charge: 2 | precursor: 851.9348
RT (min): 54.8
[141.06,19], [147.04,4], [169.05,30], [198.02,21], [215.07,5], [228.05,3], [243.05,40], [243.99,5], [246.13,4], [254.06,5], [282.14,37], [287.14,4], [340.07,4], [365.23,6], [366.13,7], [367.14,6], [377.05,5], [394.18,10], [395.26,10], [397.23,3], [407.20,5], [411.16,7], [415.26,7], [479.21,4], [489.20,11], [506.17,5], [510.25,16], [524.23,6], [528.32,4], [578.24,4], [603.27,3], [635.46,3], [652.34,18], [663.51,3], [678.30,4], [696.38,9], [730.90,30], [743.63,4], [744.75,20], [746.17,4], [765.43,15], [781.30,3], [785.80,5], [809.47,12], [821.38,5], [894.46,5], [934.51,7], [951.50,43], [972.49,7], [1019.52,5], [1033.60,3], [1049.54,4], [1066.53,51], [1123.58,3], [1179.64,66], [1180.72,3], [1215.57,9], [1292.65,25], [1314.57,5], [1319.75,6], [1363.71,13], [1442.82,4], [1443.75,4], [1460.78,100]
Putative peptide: (cam)-GQPAIIDGELYNEVK
Reliability: 60%
Neutral mass: 1701.855 Da
Fragment matches: 147.04 is y1 | 215.07 is a2 | 243.05 is b2 | 246.13 is y2 | 340.07 is b3 | 394.18 is b4-NH3 | 411.16 is b4 | 489.20 is y4 | 506.17 is b5-H2O | 524.23 is b5 | 652.34 is y5 | 730.90 is y13++ | 765.43 is y6 | 809.47 is b8 | 894.46 is y7 | 934.51 is y8-NH3 | 951.50 is y8 | 1033.60 is b10-H2O | 1049.54 is y9-NH3 | 1066.53 is y9 | 1179.64 is y10 | 1180.72 is y10 isotope | 1292.65 is y11 | 1363.71 is y12 | 1442.82 is y13-H2O | 1443.75 is y13-NH3 | 1460.78 is y13

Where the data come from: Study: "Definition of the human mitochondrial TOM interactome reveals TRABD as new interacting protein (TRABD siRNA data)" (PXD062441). Biological source: Homo sapiens. Sample conditions: strain: HEK293 Flp-In T-REx; material: whole cell lysate; medium: SILAC DMEM high glucose with 10% dialyzed FBS; time: 72 h after siRNA transfection; silac mix: TRABD siRNA versus non-targeting siRNA. The digesting enzyme was trypsin. Fragment spectra were generated by HCD and measured on Orbitrap Ascend. The fragment scans are low resolution (about ±0.5 m/z).